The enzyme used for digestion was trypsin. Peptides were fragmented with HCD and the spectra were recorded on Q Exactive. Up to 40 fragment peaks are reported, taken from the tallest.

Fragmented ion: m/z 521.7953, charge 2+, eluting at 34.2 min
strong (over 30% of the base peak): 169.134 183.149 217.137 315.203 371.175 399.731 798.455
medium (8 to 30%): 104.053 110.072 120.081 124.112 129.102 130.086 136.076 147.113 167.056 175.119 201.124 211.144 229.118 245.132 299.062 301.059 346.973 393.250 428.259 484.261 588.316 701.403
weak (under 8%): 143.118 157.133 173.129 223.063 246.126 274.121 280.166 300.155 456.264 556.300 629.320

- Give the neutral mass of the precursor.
  A neutral mass of 1041.576 Da follows from (m/z − 1.00728) × 2.

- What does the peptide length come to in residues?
  Peptide length = 9 residues.

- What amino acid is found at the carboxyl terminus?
  Lysine [K].

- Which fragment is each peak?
  147.113: y1 +K
315.203: y3 +PA
588.316: y5 +C(cam)L
701.403: y6 +L
798.455: y7 +P
399.731: y7++
245.132: b2 +IM
129.102: y1-H2O
130.086: y1-NH3
201.124: y2-NH3
217.137: a2
371.175: internal PLC(cam)
484.261: internal PLC(cam)L
104.053: imm M

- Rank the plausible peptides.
  1. IMPLC(cam)LPAK (99%)